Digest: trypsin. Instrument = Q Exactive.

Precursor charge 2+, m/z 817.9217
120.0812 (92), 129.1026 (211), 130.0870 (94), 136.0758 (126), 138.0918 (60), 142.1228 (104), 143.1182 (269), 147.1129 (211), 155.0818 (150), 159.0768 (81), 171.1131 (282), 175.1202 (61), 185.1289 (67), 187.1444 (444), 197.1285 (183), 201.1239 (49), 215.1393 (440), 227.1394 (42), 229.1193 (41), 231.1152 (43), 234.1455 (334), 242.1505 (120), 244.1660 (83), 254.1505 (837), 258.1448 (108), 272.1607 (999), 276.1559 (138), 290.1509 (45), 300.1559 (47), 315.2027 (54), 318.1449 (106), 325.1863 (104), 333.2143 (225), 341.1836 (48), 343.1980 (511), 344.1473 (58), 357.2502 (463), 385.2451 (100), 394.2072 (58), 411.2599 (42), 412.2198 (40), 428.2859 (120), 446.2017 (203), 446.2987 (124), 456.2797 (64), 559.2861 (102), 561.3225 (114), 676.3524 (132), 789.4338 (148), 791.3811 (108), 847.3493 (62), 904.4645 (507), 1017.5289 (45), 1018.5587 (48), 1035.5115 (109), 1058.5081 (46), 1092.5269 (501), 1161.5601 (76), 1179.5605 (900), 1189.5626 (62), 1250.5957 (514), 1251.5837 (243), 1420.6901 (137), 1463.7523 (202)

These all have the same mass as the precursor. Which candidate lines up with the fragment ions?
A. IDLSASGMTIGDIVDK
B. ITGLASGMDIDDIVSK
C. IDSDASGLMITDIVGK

The answer is B.

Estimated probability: 0.99
Annotation: [(129.1026, "y1-H2O+"), (130.0870, "y1-NH3+"), (143.1182, "int(GL-CO)"), (147.1129, "y1+"), (159.0768, "int(TG)"), (171.1131, "int(GL)"), (185.1289, "int(LA)"), (187.1444, "a2+"), (197.1285, "b2-H2O+"), (201.1239, "int(DI-CO)"), (215.1393, "b2+"), (229.1193, "int(DI)"), (234.1455, "y2+"), (242.1505, "int(GLA)"), (244.1660, "a3+"), (254.1505, "b3-H2O+"), (272.1607, "b3+"), (315.2027, "y3-H2O+"), (333.2143, "y3+"), (343.1980, "int(TGLA)"), (344.1473, "int(DID)"), (357.2502, "a4+"), (385.2451, "b4+"), (428.2859, "y4-H2O+"), (446.2987, "y4+"), (456.2797, "b5+"), (561.3225, "y5+"), (676.3524, "y6+"), (789.4338, "y7+"), (904.4645, "y8+"), (1035.5115, "y9+"), (1092.5269, "y10+"), (1179.5605, "y11+"), (1250.5957, "y12+"), (1420.6901, "y14+")]